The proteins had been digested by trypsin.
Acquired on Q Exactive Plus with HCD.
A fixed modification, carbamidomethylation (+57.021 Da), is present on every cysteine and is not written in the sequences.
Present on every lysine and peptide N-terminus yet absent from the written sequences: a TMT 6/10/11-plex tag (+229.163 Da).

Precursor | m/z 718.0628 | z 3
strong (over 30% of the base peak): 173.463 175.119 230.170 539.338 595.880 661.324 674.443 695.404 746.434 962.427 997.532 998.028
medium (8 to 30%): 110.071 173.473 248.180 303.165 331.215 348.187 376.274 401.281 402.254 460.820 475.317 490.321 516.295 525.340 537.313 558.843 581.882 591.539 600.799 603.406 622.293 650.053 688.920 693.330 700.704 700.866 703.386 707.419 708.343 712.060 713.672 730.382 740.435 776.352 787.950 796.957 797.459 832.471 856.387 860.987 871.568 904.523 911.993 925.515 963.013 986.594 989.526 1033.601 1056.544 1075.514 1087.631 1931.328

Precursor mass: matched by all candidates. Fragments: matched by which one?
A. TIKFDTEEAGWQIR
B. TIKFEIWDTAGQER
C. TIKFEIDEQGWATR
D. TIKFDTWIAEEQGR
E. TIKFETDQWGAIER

Pick B, TIKFEIWDTAGQER. Matched b and y fragment ions: 4 for A, 15 for B, 8 for C, 5 for D and 6 for E.

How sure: confident
Marked peaks:
175.119	y1
230.170	tag ion
331.215	b1
401.281	b3++
539.338	b5++
595.880	b6++
661.324	y6
688.920	b7++
712.060	precursor-H2O+++
746.434	b8++
776.352	y7
787.950	b9-H2O++
796.957	b9++
797.459	b9++ iso1
832.471	b10++
860.987	b11++
962.427	y8
989.526	b13++
1075.514	y9
Likely also present: IEEELGDNAVYAGENFR, charge 3, m/z 719.02; its peaks: y5 622.293, y6 693.330, b4 730.382, y7 856.387